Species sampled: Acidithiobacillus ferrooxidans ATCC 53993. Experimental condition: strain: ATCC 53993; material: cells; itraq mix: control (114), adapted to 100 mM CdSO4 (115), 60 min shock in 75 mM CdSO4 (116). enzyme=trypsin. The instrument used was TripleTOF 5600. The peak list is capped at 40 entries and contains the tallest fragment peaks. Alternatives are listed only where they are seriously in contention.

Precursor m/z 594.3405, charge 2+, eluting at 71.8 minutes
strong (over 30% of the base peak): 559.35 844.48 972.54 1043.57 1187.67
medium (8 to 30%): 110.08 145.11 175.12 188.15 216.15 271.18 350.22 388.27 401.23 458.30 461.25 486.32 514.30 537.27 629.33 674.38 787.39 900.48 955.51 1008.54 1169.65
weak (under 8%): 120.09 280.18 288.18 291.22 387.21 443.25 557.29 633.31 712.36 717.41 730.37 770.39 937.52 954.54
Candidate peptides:
1. [+144.1021]-AQGLDTGLLR: high, 99%
Calculated monoisotopic mass: 1186.6792 Da; Share of listed intensity explained: 60%; Backbone bonds with an ion: 9 of 9; Source protein: Carbohydrate kinase family protein (DN052_05620, A0A2W1K6P3); Species: Acidithiobacillus ferrooxidans; Measured neutral mass: 1186.666 Da; Stretches of unproven order: none
Marked peaks: 175.12: y1, 188.15: a1, 271.18: y2-NH3, 280.18: y5++, 401.23: b3, 458.30: y4, 514.30: b4, 559.35: y5, 629.33: b5, 674.38: y6, 712.36: b6-H2O, 730.37: b6, 770.39: b7-NH3, 787.39: b7, 844.48: y8, 900.48: b8, 954.54: y9-H2O, 955.51: y9-NH3, 972.54: y9, 1187.67: p